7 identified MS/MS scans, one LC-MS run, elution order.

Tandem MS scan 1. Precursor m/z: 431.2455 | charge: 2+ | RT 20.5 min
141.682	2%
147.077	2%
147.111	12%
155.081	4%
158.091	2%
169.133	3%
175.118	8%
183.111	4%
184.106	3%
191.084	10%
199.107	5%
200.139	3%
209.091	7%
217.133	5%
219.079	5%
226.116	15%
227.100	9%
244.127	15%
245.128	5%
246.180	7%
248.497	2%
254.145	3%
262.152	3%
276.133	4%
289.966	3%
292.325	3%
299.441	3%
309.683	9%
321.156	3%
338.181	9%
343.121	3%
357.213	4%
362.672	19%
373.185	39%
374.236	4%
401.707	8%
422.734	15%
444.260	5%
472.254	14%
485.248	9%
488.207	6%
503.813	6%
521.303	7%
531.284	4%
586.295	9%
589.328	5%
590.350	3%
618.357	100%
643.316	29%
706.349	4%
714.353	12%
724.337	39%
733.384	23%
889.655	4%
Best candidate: KDPFQVK (prob. 99%)
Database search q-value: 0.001
Ion assignments:
147.111,y1
246.180,y2
374.236,y3
521.303,y4
618.357,y5
309.683,y5 2+
733.384,y6
244.127,b2
357.213,y3-NH3
226.116,b2-H2O
227.100,b2-NH3
422.734,prec-NH3 2+
217.133,internal PF-CO
245.128,internal PF
276.133,internal FQ
373.185,internal PFQ
472.254,internal PFQV

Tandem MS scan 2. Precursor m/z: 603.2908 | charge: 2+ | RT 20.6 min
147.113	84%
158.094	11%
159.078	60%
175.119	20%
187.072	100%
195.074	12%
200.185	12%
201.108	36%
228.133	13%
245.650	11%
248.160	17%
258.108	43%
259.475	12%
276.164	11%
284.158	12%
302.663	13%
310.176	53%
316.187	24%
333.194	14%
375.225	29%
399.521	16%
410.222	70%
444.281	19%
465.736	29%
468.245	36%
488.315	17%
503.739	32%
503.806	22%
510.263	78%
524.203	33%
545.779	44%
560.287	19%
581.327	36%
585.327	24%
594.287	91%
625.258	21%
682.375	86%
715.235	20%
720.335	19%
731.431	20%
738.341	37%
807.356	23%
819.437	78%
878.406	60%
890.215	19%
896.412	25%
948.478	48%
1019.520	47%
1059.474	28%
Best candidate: DAAEHTLSAYK (prob. 99%)
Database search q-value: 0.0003 | Protein: GRF2 (AXX17_At1g72930, A0A178WBI7)
Ion assignments:
147.113,y1
310.176,y2
468.245,y4
581.327,y5
682.375,y6
819.437,y7
410.222,y7 2+
948.478,y8
1019.520,y9
510.263,y9 2+
545.779,y10 2+
187.072,b2
258.108,b3
625.258,b6
738.341,b7
896.412,b9
1059.474,b10
465.736,y8-H2O 2+
720.335,b7-H2O
807.356,b8-H2O
878.406,b9-H2O
159.078,a2
594.287,prec-H2O 2+

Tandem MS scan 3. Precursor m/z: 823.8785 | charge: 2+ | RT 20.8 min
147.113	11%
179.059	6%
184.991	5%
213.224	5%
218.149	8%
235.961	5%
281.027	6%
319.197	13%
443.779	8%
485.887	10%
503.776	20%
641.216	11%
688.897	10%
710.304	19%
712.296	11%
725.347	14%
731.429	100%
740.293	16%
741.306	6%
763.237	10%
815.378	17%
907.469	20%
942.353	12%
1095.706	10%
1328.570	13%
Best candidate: TGDDDHVDSTTLATAK (prob. 90%)
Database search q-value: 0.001
Ion assignments:
147.113,y1
218.149,y2
319.197,y3
907.469,y9
503.776,y10 2+
641.216,b6
740.293,b7
942.353,b9
1328.570,b13
815.378,prec-NH3 2+

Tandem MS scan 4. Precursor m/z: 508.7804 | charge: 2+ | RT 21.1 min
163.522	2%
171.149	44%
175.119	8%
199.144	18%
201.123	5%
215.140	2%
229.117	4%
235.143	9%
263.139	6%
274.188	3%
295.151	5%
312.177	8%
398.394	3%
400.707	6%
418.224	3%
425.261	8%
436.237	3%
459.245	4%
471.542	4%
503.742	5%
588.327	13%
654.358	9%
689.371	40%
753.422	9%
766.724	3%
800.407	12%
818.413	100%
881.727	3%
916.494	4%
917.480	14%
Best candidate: VVETYIHR (prob. 99%)
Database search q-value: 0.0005
Ion assignments:
175.119,y1
312.177,y2
425.261,y3
588.327,y4
689.371,y5
818.413,y6
917.480,y7
459.245,y7 2+
199.144,b2
295.151,y2-NH3
800.407,y6-H2O
400.707,y6-H2O 2+
171.149,a2
201.123,internal VE-CO
229.117,internal VE

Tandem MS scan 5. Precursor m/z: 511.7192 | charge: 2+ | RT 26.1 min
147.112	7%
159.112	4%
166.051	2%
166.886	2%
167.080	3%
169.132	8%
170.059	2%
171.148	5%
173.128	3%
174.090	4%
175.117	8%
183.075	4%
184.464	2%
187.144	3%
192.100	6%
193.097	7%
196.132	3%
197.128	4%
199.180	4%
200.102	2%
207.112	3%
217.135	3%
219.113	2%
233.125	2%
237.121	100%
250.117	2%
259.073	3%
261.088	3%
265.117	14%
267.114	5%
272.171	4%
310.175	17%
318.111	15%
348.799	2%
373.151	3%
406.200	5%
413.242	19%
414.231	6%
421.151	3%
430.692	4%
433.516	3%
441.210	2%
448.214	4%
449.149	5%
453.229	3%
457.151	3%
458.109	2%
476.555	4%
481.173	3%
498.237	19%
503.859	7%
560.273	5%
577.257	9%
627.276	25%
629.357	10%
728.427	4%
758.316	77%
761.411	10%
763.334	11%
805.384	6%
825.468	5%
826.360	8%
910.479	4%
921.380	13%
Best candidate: TYMEGMYK (prob. 99%)
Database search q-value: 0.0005
Ion assignments:
147.112,y1
310.175,y2
441.210,y3
498.237,y4
627.276,y5
758.316,y6
921.380,y7
265.117,b2
237.121,a2
261.088,internal ME
318.111,internal MEG
449.149,internal MEGM
481.173,internal YMEG

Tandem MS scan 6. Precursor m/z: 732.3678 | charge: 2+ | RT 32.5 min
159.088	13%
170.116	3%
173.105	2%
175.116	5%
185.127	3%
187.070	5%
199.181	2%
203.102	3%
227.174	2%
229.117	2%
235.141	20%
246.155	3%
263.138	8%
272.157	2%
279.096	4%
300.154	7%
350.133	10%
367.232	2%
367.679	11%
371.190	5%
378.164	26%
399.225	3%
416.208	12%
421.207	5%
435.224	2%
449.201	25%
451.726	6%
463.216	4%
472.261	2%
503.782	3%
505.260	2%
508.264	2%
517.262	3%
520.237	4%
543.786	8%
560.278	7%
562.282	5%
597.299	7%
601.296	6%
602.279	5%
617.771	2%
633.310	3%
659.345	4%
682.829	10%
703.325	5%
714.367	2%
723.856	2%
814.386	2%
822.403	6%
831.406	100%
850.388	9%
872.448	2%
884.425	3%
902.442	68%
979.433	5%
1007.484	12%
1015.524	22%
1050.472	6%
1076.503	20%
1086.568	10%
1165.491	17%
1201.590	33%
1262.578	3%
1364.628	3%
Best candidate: VYDAIAPHFSSTR (prob. 99%)
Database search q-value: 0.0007
Ion assignments:
175.116,y1
597.299,y5
367.679,y6 2+
831.406,y7
416.208,y7 2+
902.442,y8
451.726,y8 2+
1015.524,y9
508.264,y9 2+
1086.568,y10
543.786,y10 2+
1201.590,y11
601.296,y11 2+
682.829,y12 2+
263.138,b2
378.164,b3
449.201,b4
562.282,b5
633.310,b6
814.386,y7-NH3
884.425,y8-H2O
235.141,a2
421.207,a4
723.856,prec-NH3 2+
185.127,internal AI
187.070,internal DA
279.096,internal YD
300.154,internal DAI
350.133,internal YDA
371.190,internal DAIA
463.216,internal YDAI

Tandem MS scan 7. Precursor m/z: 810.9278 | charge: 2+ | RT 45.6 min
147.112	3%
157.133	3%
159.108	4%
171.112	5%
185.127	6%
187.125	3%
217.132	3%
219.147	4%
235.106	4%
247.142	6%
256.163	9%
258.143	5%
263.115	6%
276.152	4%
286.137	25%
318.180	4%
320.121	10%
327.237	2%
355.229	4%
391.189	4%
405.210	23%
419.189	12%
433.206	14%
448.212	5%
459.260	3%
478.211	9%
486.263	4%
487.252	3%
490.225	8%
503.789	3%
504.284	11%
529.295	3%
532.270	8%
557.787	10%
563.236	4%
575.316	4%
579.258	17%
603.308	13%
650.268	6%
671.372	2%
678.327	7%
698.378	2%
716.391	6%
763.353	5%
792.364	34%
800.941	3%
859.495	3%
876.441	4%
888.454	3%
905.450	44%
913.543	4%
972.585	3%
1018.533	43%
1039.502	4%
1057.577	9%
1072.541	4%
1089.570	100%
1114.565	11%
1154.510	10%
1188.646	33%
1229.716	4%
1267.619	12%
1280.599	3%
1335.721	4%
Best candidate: LGDFVALLNVTSDEK (prob. 99%)
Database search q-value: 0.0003
Ion assignments:
147.112,y1
276.152,y2
478.211,y4
579.258,y5
678.327,y6
792.364,y7
905.450,y8
1018.533,y9
1089.570,y10
1188.646,y11
171.112,b2
286.137,b3
433.206,b4
532.270,b5
603.308,b6
716.391,b7
1072.541,y10-NH3
698.378,b7-H2O
258.143,a3
405.210,a4
575.316,a6
157.133,internal AL-CO
185.127,internal AL
219.147,internal FV-CO
247.142,internal FV
318.180,internal FVA
320.121,internal GDF
419.189,internal GDFV

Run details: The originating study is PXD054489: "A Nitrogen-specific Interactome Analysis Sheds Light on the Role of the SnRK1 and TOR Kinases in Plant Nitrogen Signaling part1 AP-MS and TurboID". The sample was taken from Arabidopsis thaliana. Conditions of this sample: strain: PSB-D cell culture; material: cell suspension culture cells. The protease here was trypsin. Acquisition was done on Q Exactive.